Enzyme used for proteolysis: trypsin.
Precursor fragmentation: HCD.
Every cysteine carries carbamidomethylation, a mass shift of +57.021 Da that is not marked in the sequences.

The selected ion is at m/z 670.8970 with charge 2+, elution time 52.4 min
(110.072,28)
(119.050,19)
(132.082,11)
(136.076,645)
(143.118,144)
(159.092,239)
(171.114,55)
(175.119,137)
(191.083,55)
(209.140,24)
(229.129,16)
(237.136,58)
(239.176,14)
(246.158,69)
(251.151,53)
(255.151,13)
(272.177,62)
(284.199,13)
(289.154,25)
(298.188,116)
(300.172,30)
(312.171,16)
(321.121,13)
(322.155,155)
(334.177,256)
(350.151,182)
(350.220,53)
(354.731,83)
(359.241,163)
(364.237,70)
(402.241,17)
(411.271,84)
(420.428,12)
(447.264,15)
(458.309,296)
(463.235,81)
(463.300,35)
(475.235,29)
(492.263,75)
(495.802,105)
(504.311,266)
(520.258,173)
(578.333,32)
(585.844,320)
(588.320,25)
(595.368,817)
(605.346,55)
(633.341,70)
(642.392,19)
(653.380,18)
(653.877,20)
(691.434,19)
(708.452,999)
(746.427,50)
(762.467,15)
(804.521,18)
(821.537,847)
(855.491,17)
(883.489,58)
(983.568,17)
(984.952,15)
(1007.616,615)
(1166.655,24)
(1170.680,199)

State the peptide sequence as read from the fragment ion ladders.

The precursor, m/z 670.8970 with charge state 2+, has neutral mass 1339.779 Da.

The y series goes from the C-terminus, and its starting value is water plus a proton (19.018):
y1 175.119: +156.101 = R
y2 246.158: +71.039 = A
y3 359.241: +113.083 = L/I
y4 458.309: +99.068 = V
y5 595.368: +137.059 = H
y6 708.452: +113.084 = L/I
y7 821.537: +113.085 = L/I
y8 1007.616: +186.079 = W
y9 1170.680: +163.064 = Y
Gap between the last y ion and the whole peptide (MH+): 170.11 = a gap (could be A + V, or G + L/I, in either order)

b-ion series, N-terminus onward, starting at 1.007 (a proton):
b2 171.114: +170.107 = a gap (could be A + V, or G + L/I, in either order)
b3 334.177: +163.063 = Y
b4 520.258: +186.081 = W
b5 633.341: +113.083 = L/I
b6 746.427: +113.086 = L/I
b7 883.489: +137.062 = H

Combined: [170.107 Da]YWLLHVLAR. These steps give only the mass of each gap. L = Leu or Ile.

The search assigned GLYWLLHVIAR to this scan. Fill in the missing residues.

The gap of 170.107 is GL, calculated 170.106.
The whole peptide comes to 1339.776 Da, against 1339.779 measured.

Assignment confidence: 99%
Ions assigned:
* 175.12 = y1
* 246.16 = y2
* 359.24 = y3
* 458.31 = y4
* 595.37 = y5
* 298.19 = y5(2+)
* 708.45 = y6
* 354.73 = y6(2+)
* 821.54 = y7
* 411.27 = y7(2+)
* 1007.62 = y8
* 504.31 = y8(2+)
* 1170.68 = y9
* 585.84 = y9(2+)
* 642.39 = y10(2+)
* 171.11 = b2
* 334.18 = b3
* 520.26 = b4
* 633.34 = b5
* 746.43 = b6
* 883.49 = b7
* 229.13 = y2-NH3
* 691.43 = y6-NH3
* 495.80 = y8-NH3(2+)
* 143.12 = a2
* 492.26 = a4
* 605.35 = a5
* 855.49 = a7
* 209.14 = internal HV-CO
* 237.14 = internal HV
* 251.15 = internal LH
* 272.18 = internal WL-CO
* 284.20 = internal VIA
* 300.17 = internal WL
* 322.16 = internal YW-CO
* 350.15 = internal YW
* 350.22 = internal LHV
* 364.24 = internal LLH
* 463.24 = internal LYW
* 463.30 = internal LLHV
* 110.07 = Imm-H
* 136.08 = Imm-Y
* 159.09 = Imm-W